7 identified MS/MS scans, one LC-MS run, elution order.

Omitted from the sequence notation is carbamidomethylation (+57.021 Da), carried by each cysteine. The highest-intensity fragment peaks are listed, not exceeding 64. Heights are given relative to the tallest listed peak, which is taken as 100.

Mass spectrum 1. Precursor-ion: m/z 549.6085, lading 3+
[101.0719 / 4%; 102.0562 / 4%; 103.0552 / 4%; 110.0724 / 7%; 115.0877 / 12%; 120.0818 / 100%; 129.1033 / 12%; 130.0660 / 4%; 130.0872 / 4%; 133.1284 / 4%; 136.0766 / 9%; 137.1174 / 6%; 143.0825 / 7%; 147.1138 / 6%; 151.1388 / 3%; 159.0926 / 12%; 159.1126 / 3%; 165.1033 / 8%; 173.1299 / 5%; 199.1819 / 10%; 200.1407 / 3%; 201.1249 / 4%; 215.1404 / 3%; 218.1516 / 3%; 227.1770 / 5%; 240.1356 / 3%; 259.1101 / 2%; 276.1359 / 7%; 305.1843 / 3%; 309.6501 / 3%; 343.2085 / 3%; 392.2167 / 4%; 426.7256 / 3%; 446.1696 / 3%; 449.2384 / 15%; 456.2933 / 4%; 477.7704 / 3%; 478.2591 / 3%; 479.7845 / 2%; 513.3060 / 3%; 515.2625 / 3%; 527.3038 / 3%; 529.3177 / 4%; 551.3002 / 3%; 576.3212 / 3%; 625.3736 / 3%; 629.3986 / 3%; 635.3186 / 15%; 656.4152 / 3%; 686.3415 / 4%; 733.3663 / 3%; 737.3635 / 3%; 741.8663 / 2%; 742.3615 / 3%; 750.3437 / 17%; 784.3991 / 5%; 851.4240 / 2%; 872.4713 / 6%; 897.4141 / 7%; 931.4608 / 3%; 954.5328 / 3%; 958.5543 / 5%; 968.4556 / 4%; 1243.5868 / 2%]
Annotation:
101.0719  Q immonium
120.0818  F immonium
129.1033  y(1)-H2O
130.0872  y(1)-NH3
147.1138  y(1)
159.0926  W immonium
200.1407  y(2)-H2O
201.1249  y(2)-NH3
218.1516  y(2)
259.1101  b(2)-NH3
276.1359  b(2)
305.1843  y(3)
309.6501  y(6)-NH3 2+
392.2167  y(4)
446.1696  internal DWGS
449.2384  y(5)
551.3002  b(4)
635.3186  y(6)
686.3415  y(12) 2+
733.3663  b(6)-NH3
741.8663  y(13)-NH3 2+
742.3615  y(13)-NH3 2+ isotope
750.3437  y(7)
897.4141  y(8)
968.4556  y(9)
1243.5868  y(11)
Suggested sequence: FQKFQAFDWGSSAK
ID confidence: firm, 99%
Other candidates: none
Elemental formula: C78H107N19O21; Theoretical neutral mass: 1645.7889 Da; Explained intensity: 60%; Protein match: Lysosomal acid lipase/cholesteryl ester hydrolase (LIPA, P38571); Taxon: Homo sapiens; Observed mass: 1645.804 Da

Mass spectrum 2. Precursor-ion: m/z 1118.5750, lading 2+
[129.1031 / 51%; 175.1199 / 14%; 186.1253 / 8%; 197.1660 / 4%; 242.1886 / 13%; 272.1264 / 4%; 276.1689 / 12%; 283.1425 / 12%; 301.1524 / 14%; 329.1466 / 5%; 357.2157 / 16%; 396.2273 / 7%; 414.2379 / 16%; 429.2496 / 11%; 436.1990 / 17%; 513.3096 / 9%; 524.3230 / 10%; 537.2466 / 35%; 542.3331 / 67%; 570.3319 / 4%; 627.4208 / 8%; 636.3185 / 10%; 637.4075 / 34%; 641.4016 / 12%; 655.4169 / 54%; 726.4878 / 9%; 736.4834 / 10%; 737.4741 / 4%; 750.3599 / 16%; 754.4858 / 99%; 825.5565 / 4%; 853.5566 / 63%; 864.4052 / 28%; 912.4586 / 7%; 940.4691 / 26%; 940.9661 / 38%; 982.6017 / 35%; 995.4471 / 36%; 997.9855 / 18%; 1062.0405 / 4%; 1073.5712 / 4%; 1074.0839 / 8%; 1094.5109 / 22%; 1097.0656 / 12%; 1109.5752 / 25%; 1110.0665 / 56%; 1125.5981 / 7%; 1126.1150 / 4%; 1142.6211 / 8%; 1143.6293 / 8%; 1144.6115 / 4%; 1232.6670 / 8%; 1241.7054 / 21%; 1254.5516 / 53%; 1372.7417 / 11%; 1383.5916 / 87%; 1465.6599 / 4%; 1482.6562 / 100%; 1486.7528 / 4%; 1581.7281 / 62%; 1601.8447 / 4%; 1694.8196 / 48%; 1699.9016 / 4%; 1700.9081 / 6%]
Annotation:
175.1199  y(1)
186.1253  internal GK
242.1886  b(2)
276.1689  y(2)
301.1524  internal KDG
357.2157  b(3)
396.2273  b(4)-H2O
414.2379  b(4)
429.2496  internal KDGK
436.1990  y(3)
524.3230  b(5)-H2O
537.2466  y(4)
542.3331  b(5)
627.4208  a(6)
636.3185  y(5)
637.4075  b(6)-H2O
655.4169  b(6)
726.4878  a(7)
736.4834  b(7)-H2O
750.3599  y(6)
754.4858  b(7)
825.5565  a(8)
853.5566  b(8)
864.4052  y(7)
940.4691  y(16) 2+
940.9661  y(16) 2+ isotope
982.6017  b(9)
995.4471  y(8)
997.9855  y(17) 2+
1062.0405  y(18) 2+
1094.5109  y(9)
1109.5752  precursor-H2O 2+
1110.0665  precursor-NH3 2+
1125.5981  b(10)-NH3
1142.6211  b(10)
1143.6293  b(10) isotope
1241.7054  b(11)
1254.5516  y(10)
1372.7417  b(12)
1383.5916  y(11)
1482.6562  y(12)
1581.7281  y(13)
1694.8196  y(14)
1699.9016  b(15)
1700.9081  b(15) isotope
Suggested sequence: LKDGKLVVECVMNNVTCTR
ID confidence: firm, 99%
Other candidates: none
Elemental formula: C92H162N28O30S3; Theoretical neutral mass: 2235.1174 Da; Explained intensity: 89%; Protein match: Fatty acid-binding protein 5 (FABP5, Q01469); Taxon: Homo sapiens; Observed mass: 2235.135 Da

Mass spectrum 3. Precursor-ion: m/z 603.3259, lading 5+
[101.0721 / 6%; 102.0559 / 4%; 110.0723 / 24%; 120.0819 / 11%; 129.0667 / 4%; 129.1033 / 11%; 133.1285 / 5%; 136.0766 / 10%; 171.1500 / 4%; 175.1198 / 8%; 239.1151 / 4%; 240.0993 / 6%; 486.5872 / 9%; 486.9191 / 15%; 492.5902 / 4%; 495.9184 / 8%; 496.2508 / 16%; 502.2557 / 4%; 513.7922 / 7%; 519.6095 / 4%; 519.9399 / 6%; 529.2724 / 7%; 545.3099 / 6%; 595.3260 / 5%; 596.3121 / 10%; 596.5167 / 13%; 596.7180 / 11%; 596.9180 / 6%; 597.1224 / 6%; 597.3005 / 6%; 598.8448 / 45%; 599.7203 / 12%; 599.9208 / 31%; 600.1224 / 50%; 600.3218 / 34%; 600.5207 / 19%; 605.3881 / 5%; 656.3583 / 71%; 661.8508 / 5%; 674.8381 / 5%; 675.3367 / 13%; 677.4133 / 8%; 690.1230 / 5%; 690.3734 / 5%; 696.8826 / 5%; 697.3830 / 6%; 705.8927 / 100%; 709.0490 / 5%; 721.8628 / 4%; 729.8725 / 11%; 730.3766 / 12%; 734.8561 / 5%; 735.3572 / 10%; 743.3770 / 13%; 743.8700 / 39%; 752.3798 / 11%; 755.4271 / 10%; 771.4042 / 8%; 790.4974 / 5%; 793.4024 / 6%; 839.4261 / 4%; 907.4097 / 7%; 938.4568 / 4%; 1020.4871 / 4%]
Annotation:
101.0721  a(1)
102.0559  E immonium
110.0723  H immonium
120.0819  F immonium
175.1198  y(1)
239.1151  b(2)-H2O
240.0993  b(2)-NH3
502.2557  internal HLNH
513.7922  y(9) 2+
545.3099  y(5)
595.3260  b(5)-H2O
596.3121  b(5)-NH3
598.8448  y(11) 2+
599.7203  precursor-H2O 5+
599.9208  precursor-NH3 5+
600.1224  precursor-NH3 5+ isotope
600.3218  precursor-NH3 5+ 2nd isotope
600.5207  precursor-NH3 5+ 3rd isotope
656.3583  y(12) 2+
675.3367  b(11)-NH3 2+
696.8826  y(13)-H2O 2+
697.3830  y(13)-NH3 2+
705.8927  y(13) 2+
709.0490  y(19) 3+
743.3770  b(6)-NH3
743.8700  b(12)-NH3 2+
752.3798  b(12) 2+
755.4271  y(14) 2+
771.4042  y(7)
793.4024  b(13)-NH3 2+
Suggested sequence: QQLKDFQNHLNHVVDGLVRPEEVAAR
ID confidence: good, 90%
Other candidates: none
Elemental formula: C131H210N42O40; Theoretical neutral mass: 3011.5689 Da; Explained intensity: 70%; Protein match: Centriolin (CNTRL, Q7Z7A1); Taxon: Homo sapiens; Observed mass: 3011.593 Da

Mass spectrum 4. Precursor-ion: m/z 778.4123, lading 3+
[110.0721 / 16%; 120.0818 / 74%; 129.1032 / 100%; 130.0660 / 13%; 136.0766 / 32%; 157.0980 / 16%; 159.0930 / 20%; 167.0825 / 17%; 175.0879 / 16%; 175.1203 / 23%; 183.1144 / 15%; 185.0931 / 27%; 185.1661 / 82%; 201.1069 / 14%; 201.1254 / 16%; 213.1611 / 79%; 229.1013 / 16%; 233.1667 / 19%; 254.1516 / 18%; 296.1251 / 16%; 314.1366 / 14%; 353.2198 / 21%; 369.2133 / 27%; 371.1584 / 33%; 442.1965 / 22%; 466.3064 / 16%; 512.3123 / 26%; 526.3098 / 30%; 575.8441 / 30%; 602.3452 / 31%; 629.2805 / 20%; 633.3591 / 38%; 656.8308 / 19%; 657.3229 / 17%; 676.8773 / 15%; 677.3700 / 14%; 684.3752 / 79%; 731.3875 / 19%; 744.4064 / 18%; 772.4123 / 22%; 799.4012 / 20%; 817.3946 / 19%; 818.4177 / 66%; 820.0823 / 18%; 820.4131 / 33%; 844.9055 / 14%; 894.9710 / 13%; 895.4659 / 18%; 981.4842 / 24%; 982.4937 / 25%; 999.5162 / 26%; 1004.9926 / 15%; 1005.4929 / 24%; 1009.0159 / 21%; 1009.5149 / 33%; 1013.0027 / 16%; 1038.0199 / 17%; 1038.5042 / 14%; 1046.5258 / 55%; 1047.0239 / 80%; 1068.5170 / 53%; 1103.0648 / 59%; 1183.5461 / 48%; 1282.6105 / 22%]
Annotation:
136.0766  Y immonium
159.0930  W immonium
175.1203  y(1)
353.2198  b(3)-NH3
526.3098  b(8) 2+
575.8441  b(9) 2+
602.3452  y(4)
633.3591  b(10) 2+
676.8773  b(11) 2+
731.3875  y(5)
772.4123  precursor-H2O 3+
818.4177  y(6)
981.4842  y(7)
982.4937  y(15) 2+
1046.5258  y(16) 2+
1047.0239  y(16) 2+ isotope
1068.5170  y(8)
1103.0648  y(17) 2+
1183.5461  y(9)
1282.6105  y(10)
Suggested sequence: KLQERPWLVDSYSEWLQR
ID confidence: firm, 99%
Other candidates: none
Elemental formula: C107H161N29O30; Theoretical neutral mass: 2332.1964 Da; Explained intensity: 38%; Protein match: 4'-phosphopantetheine phosphatase (PANK4, Q9NVE7); Taxon: Homo sapiens; Observed mass: 2332.215 Da

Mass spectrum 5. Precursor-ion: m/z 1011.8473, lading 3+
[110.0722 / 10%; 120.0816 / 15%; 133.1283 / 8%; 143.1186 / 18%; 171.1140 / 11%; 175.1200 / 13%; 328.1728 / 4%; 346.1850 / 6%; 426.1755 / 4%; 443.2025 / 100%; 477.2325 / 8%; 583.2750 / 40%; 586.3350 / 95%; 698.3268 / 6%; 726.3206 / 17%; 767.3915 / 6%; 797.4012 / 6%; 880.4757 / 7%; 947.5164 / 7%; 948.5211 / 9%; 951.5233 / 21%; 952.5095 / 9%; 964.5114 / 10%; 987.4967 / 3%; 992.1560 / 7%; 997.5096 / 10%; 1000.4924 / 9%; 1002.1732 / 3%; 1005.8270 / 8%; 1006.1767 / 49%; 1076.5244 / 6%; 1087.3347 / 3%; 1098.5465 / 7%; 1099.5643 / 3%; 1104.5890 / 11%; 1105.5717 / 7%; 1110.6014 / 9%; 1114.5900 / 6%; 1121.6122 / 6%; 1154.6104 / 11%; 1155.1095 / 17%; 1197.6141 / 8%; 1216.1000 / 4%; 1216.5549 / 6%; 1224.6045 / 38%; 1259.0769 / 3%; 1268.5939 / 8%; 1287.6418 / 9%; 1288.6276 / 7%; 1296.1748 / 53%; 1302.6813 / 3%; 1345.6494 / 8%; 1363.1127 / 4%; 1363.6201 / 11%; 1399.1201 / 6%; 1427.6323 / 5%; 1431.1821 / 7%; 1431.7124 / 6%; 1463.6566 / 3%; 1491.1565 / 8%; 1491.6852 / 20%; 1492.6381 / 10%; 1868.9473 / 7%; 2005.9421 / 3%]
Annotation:
110.0722  H immonium
175.1200  y(1)
328.1728  b(3)
426.1755  b(4)-NH3
443.2025  b(4)
477.2325  b(9) 2+
583.2750  b(11) 2+
586.3350  y(5)
698.3268  a(7)
726.3206  b(7)
1005.8270  precursor-H2O 3+
1006.1767  precursor-NH3 3+
1076.5244  y(9)
1154.6104  y(20) 2+
1155.1095  y(20) 2+ isotope
1216.1000  b(22)-NH3 2+
1224.6045  b(22) 2+
1287.6418  y(23)-NH3 2+
1296.1748  y(23) 2+
1302.6813  y(11)
1431.7124  y(25) 2+
1868.9473  y(16)
Suggested sequence: NGRDPGEARPDITHQSLLMLMDSPLNR
ID confidence: good, 90%
Other candidates: none
Elemental formula: C126H209N41O42S2; Theoretical neutral mass: 3032.4920 Da; Explained intensity: 60%; Protein match: Ribosomal RNA small subunit methyltransferase NEP1 (EMG1, Q92979); Taxon: Homo sapiens; Observed mass: 3032.520 Da

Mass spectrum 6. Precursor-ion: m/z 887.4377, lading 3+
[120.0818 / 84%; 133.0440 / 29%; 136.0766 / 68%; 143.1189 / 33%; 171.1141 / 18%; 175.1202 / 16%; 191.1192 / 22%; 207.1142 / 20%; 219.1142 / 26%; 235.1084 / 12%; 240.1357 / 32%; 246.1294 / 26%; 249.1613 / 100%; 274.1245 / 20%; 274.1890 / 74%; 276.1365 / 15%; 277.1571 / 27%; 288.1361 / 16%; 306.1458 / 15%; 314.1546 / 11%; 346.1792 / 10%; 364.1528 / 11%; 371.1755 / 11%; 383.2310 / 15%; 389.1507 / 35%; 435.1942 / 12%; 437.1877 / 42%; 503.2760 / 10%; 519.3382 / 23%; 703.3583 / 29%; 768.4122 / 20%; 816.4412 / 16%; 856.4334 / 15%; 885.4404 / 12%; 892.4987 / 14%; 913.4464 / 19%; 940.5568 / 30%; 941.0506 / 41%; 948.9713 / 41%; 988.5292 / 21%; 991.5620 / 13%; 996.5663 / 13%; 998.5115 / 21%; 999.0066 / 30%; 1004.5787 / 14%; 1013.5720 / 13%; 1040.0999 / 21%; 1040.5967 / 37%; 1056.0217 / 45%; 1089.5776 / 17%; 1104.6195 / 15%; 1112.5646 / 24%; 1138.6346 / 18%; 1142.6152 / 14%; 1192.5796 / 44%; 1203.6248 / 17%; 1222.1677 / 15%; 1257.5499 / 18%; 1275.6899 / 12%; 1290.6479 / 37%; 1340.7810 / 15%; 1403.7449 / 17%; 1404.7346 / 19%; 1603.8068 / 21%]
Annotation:
120.0818  F immonium
133.0440  C(cam) immonium
136.0766  Y immonium
143.1189  internal VA-CO
171.1141  internal VA
175.1202  y(1)
246.1294  internal IC-CO
249.1613  a(2)
274.1245  internal IC
274.1890  y(2)
277.1571  b(2)
389.1507  internal CLD
437.1877  b(3)
856.4334  y(14) 2+
892.4987  y(7)
913.4464  y(15) 2+
948.9713  y(16) 2+
991.5620  y(8)
998.5115  y(17) 2+
999.0066  y(17) 2+ isotope
1056.0217  y(18) 2+
1112.5646  y(19) 2+
1138.6346  y(9)
1192.5796  y(20) 2+
1275.6899  y(10)
1404.7346  y(11)
Suggested sequence: YICLDVANGYSEHFVEFVKDVR
ID confidence: firm, 99%
Other candidates: none
Elemental formula: C121H178N30O36S; Theoretical neutral mass: 2659.2741 Da; Explained intensity: 55%; Protein match: GMP reductase 2 (GMPR2, Q9P2T1); Taxon: Homo sapiens; Observed mass: 2659.291 Da

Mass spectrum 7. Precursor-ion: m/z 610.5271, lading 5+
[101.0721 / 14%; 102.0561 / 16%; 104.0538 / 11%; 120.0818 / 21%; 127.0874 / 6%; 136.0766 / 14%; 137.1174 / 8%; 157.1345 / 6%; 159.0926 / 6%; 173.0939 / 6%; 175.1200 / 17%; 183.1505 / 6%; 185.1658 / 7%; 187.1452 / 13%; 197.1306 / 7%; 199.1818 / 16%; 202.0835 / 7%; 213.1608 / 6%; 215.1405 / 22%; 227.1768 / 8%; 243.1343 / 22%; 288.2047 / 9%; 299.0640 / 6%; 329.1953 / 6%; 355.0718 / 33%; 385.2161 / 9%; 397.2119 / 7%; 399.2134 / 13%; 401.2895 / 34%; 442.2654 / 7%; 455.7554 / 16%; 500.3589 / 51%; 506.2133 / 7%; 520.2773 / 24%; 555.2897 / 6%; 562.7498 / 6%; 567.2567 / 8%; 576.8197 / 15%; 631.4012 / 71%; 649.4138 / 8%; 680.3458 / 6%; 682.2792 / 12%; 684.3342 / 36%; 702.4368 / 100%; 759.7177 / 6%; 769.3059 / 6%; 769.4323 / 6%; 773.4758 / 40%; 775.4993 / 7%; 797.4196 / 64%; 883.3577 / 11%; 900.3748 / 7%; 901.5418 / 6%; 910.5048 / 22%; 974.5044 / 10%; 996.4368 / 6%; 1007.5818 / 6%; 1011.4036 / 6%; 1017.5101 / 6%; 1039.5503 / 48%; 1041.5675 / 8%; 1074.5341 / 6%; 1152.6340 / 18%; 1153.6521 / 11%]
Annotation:
101.0721  Q immonium
102.0561  E immonium
104.0538  M immonium
173.0939  b(2)
175.1200  y(1)
185.1658  internal VL-CO
199.1818  internal LL-CO
202.0835  internal SN
213.1608  internal VL
215.1405  internal EL-CO
227.1768  internal LL
243.1343  internal EL
288.2047  y(2)
329.1953  b(3)
399.2134  b(7) 2+
401.2895  y(3)
455.7554  b(8) 2+
500.3589  y(4)
520.2773  b(9) 2+
555.2897  b(5)
576.8197  b(10) 2+
631.4012  y(5)
684.3342  b(6)
702.4368  y(6)
773.4758  y(7)
797.4196  b(7)
901.5418  y(8)
910.5048  b(8)
1017.5101  b(19) 2+
1039.5503  b(9)
1074.5341  b(20) 2+
1152.6340  b(10)
Suggested sequence: ATRPEELLELLGGSHDLDSNQAAMVLIR
ID confidence: firm, 99%
Other candidates: none
Elemental formula: C130H218N38O44S; Theoretical neutral mass: 3047.5710 Da; Explained intensity: 73%; Protein match: FAST kinase domain-containing protein 4 (TBRG4, Q969Z0); Taxon: Homo sapiens; Observed mass: 3047.599 Da

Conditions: Material from Homo sapiens was analysed. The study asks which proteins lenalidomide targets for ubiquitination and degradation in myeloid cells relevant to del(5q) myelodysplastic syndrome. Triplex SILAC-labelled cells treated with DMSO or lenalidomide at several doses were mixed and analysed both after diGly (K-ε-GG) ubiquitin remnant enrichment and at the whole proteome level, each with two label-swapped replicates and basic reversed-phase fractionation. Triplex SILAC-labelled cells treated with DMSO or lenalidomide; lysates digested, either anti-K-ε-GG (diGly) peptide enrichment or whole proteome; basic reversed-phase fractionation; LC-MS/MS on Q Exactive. Conditions of this sample: extract: whole proteome; method: triplex SILAC (light/medium/heavy), basic reversed-phase fractionation, Q Exactive; silac mix: light DMSO, medium lenalidomide 1 uM, heavy lenalidomide 10 uM; fraction: 21. Digestion protease: trypsin. Spectra were acquired by HCD fragmentation.